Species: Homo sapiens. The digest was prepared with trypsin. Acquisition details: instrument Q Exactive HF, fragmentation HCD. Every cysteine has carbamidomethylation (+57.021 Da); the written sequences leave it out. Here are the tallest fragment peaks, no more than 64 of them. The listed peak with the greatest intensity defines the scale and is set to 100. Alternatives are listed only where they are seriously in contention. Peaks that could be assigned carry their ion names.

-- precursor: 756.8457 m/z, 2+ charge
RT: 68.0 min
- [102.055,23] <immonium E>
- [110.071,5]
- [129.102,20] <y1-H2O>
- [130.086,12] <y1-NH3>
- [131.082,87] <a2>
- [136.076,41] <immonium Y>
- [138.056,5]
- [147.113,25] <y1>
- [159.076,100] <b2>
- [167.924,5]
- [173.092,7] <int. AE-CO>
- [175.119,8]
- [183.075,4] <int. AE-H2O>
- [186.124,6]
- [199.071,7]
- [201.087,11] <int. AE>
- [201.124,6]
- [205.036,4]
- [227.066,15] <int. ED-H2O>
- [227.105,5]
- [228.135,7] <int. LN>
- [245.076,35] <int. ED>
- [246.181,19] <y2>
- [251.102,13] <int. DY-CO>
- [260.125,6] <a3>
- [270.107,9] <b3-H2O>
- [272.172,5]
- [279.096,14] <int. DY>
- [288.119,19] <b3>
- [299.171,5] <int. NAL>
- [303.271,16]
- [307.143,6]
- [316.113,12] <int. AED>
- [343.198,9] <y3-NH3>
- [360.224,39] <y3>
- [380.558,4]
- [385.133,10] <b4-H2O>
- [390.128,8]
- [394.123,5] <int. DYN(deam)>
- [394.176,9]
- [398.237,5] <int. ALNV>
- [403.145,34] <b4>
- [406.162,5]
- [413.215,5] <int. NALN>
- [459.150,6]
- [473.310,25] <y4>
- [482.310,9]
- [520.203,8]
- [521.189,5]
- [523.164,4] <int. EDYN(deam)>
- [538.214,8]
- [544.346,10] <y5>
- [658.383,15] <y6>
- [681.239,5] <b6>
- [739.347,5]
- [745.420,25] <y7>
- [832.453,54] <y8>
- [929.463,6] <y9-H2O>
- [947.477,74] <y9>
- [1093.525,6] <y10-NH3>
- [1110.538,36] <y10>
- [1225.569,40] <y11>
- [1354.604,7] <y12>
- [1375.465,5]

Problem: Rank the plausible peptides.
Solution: SAEDYN(deam)SSNALNVK
Estimated confidence: near certain
Lower-ranked matches: none close